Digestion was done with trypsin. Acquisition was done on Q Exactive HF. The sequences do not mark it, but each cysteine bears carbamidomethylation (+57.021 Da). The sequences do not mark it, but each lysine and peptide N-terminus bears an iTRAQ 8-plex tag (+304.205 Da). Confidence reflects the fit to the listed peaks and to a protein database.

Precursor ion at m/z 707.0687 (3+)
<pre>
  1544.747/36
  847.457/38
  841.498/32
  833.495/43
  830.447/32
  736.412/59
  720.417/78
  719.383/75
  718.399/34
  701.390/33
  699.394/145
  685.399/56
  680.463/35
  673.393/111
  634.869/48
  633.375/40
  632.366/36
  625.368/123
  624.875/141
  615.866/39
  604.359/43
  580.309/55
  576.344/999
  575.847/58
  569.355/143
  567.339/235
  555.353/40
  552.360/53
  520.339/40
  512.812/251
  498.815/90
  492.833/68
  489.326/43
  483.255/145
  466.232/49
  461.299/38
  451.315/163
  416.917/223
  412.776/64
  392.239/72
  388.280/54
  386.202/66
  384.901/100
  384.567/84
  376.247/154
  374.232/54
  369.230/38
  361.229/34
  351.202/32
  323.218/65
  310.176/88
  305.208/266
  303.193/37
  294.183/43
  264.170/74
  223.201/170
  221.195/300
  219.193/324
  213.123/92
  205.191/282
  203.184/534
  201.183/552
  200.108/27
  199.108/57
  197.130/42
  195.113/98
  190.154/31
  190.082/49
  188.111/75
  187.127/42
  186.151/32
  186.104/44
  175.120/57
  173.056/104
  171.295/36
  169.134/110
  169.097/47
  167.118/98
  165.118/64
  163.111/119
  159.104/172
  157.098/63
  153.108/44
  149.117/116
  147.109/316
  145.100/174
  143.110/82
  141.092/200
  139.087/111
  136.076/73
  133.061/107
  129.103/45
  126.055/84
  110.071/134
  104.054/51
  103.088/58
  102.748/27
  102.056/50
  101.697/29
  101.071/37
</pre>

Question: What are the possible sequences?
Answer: ALDDKPPPPPPPVGN
Confidence in the match: 0.99

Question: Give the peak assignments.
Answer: 133.061 y1 | 173.056 y2-NH3 | 190.082 y2 | 294.183 internal PPV | 351.202 internal PPVG | 376.247 b1 | 386.202 y4 | 466.232 y5-NH3 | 483.255 y5 | 489.326 b2 | 567.339 b5-H2O²⁺ | 576.344 b5²⁺ | 580.309 y6 | 604.359 b3 | 615.866 b6-H2O²⁺ | 624.875 b6²⁺ | 673.393 b7²⁺ | 701.390 precursor-NH3³⁺ | 719.383 b4

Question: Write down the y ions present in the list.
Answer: y1, y2, y4, y5 and y6.

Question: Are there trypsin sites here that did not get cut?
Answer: No site was missed.